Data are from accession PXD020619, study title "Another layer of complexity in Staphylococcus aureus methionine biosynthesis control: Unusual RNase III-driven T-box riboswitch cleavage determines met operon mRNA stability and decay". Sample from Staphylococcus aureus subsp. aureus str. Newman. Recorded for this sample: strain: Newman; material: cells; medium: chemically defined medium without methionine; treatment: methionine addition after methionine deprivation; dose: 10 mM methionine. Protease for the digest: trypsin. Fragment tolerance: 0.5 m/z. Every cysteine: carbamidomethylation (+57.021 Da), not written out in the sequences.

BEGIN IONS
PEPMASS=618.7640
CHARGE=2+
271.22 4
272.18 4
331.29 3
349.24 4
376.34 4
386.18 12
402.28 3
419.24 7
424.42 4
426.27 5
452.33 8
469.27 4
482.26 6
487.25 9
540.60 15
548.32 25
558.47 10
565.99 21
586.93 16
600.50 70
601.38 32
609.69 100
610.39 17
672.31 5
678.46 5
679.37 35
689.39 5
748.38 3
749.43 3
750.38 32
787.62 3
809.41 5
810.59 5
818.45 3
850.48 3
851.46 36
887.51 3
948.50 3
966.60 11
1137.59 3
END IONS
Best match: VGNDTAMEM[Oxidation]SR[Label:13C(6)15N(4)]
Posterior probability: 99%
Chemical formula: C40[13C]6H79N11[15N]4O20S2; Theoretical neutral mass: 1235.5150 Da; Matched intensity: 61%; Backbone bonds with an ion: 9 of 10; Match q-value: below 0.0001; Protein match: Cysteine synthase (cysK, P63870); Organism: Staphylococcus aureus; Residues whose order the peaks leave open: S10-R11
Explained peaks: 272.18 = y2 | 419.24 = y3 | 548.32 = y4 | 679.37 = y5 | 750.38 = y6 | 851.46 = y7 | 426.27 = y7^2 | 966.60 = y8 | 540.60 = y9^2 | 1137.59 = y10 | 271.22 = b3 | 386.18 = b4 | 487.25 = b5 | 558.47 = b6 | 689.39 = b7 | 818.45 = b8 | 402.28 = y3-NH3 | 331.29 = y5-H2O^2 | 469.27 = b5-H2O | 672.31 = b7-NH3 | 609.69 = precursor-H2O^2